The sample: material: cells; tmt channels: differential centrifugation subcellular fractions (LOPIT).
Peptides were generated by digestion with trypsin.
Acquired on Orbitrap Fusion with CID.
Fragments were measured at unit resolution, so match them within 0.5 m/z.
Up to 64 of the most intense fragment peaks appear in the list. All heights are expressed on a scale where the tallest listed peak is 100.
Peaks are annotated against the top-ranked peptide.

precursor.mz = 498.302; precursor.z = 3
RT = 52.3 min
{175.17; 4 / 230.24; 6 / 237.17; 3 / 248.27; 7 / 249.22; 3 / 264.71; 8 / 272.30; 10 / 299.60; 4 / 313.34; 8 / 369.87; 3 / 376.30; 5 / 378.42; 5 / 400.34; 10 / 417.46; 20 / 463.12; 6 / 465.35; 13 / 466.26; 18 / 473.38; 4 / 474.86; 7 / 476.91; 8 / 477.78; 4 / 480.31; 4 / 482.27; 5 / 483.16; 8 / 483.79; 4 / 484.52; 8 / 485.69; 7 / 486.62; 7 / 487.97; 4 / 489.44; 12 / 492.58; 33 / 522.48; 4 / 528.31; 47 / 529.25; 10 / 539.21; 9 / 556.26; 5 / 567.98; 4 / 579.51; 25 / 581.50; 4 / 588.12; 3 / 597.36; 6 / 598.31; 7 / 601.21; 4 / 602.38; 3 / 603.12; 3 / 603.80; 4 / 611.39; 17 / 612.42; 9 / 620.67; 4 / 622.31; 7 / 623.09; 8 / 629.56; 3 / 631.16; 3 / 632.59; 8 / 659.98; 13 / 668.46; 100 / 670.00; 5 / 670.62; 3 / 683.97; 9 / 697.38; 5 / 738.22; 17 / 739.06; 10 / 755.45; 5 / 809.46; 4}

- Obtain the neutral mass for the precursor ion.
  The value is 1491.884 Da, the product of (m/z − 1.00728) and 3.

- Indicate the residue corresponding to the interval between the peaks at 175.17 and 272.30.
  The match is proline (P): gap 97.13, residue mass 97.05.

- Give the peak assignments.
  y1 at 175.17; y2 at 272.30; b2 at 400.34; precursor-H2O 3+ at 492.58; b3 at 528.31; b3 isotope at 529.25; y4 at 556.26; b9 2+ at 611.39; b10 2+ at 659.98; y6 at 755.45; b6 at 809.46

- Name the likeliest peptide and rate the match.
  [+229.1629]-GLQPLAQQRPR, probability 99%

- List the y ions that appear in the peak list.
  y1, y2, y4 and y6.

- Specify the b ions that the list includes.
  b2, b3, b6, b9 and b10.

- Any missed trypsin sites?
  Missed sites: 0.

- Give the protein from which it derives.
  Uncharacterized protein (PAPYR_5752, A0ABQ8ULG7), residues 208 to 218.